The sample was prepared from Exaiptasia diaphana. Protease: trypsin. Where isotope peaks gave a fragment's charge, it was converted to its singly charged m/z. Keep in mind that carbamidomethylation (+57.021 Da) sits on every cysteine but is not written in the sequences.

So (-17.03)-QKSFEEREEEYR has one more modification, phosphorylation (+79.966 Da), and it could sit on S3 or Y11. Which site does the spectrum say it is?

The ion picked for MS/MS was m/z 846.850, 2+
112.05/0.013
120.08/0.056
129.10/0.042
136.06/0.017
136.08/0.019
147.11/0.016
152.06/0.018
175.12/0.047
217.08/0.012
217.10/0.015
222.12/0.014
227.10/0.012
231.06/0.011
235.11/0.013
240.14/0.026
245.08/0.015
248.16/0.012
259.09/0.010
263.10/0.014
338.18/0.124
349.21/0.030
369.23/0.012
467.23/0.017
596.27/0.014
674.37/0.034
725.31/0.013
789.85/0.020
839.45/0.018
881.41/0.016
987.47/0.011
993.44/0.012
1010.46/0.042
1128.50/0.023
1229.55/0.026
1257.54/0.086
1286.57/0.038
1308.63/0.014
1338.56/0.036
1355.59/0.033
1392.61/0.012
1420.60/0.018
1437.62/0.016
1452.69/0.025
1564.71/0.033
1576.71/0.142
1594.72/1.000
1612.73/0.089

y2 at 338.18, y7 at 1010.46 and y9 at 1286.57 will fit S3 but will not fit Y11. Assigned site S3: (-17.03)-QKS(+79.97)FEEREEEYR.

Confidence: firm, 99%
Assignments: 120.08 -> imm. F, 136.08 -> imm. Y, 175.12 -> y1, 222.12 -> b2-H2O, 240.14 -> b2, 338.18 -> y2, 467.23 -> y3, 596.27 -> y4, 725.31 -> y5, 881.41 -> y6, 993.44 -> y7-NH3, 1010.46 -> y7, 1128.50 -> b9-H3PO4, 1257.54 -> b10-H3PO4, 1286.57 -> y9, 1355.59 -> y10-H3PO4, 1420.60 -> b11-H3PO4